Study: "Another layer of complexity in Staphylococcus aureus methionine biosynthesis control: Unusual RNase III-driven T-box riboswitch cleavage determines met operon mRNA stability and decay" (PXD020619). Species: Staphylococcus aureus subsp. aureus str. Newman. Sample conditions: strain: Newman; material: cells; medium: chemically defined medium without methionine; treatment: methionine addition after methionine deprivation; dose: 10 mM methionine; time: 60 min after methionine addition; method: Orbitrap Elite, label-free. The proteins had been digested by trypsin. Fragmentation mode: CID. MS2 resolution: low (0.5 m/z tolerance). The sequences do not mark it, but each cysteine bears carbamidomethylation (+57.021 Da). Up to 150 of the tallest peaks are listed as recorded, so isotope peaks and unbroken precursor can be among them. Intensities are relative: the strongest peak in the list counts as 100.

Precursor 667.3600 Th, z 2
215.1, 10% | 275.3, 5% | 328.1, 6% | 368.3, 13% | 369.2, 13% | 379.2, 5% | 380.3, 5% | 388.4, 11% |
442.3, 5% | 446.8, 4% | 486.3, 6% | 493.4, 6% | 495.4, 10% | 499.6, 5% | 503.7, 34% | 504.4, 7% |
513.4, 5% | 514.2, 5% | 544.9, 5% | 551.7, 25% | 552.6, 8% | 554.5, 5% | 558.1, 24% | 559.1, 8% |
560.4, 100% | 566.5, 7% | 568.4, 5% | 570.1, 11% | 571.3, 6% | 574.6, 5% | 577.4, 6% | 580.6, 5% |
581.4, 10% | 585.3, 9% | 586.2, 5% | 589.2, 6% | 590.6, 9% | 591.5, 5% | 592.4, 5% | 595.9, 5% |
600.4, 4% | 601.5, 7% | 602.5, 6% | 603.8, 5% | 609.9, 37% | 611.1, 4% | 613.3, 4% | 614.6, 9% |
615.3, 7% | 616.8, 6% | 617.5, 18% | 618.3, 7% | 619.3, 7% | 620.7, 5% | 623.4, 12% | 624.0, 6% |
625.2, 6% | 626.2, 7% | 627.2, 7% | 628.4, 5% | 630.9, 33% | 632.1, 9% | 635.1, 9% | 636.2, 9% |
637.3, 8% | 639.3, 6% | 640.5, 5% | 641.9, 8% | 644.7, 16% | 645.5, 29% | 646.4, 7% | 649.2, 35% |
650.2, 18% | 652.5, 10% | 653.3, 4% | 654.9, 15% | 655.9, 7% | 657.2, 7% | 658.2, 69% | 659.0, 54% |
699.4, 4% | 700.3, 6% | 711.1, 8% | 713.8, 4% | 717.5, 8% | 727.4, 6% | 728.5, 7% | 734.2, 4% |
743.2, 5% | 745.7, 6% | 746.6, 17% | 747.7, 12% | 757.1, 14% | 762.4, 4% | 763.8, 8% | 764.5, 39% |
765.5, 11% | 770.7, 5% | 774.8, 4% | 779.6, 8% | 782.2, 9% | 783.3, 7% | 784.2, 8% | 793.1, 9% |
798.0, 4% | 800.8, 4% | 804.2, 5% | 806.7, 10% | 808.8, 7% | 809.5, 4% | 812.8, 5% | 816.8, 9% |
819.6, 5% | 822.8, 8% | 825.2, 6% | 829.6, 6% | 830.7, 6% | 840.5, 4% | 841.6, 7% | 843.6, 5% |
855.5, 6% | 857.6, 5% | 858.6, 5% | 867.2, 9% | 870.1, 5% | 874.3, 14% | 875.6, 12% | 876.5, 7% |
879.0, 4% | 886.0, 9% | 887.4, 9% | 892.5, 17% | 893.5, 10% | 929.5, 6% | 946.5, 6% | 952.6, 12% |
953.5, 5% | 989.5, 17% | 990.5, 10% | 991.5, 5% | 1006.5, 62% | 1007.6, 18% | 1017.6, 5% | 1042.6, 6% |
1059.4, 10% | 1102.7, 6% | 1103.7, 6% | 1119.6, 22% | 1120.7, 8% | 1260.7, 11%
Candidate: DVINQFNDLKK (0.99)
Modifications: none; Elemental formula: C59H96N16O19; Calculated mass: 1332.7038 Da; Mass error: +1.3 ppm; Bonds covered: 8 of 10; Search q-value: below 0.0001; Protein: Uncharacterized protein (NWMN_0413, A0A0H3KAX8); Location: 42-52; Species: Staphylococcus aureus; Neutral mass: 1332.705 Da
Identified fragments: {"215.1": "b2", "275.3": "y2", "388.4": "y3", "442.3": "b4", "486.3": "y4-NH3", "503.7": "y8 2+", "560.4": "y9 2+", "600.4": "y5-NH3", "609.9": "y10 2+", "617.5": "y5", "618.3": "y5 iso1", "658.2": "prec-H2O 2+", "699.4": "b6-H2O", "700.3": "b6-NH3", "717.5": "b6", "764.5": "y6", "765.5": "y6 iso1", "892.5": "y7", "893.5": "y7 iso1", "929.5": "b8-NH3", "946.5": "b8", "989.5": "y8-NH3", "990.5": "y8-NH3 iso1", "1006.5": "y8", "1007.6": "y8 iso1", "1042.6": "b9-NH3", "1119.6": "y9", "1120.7": "y9 iso1"}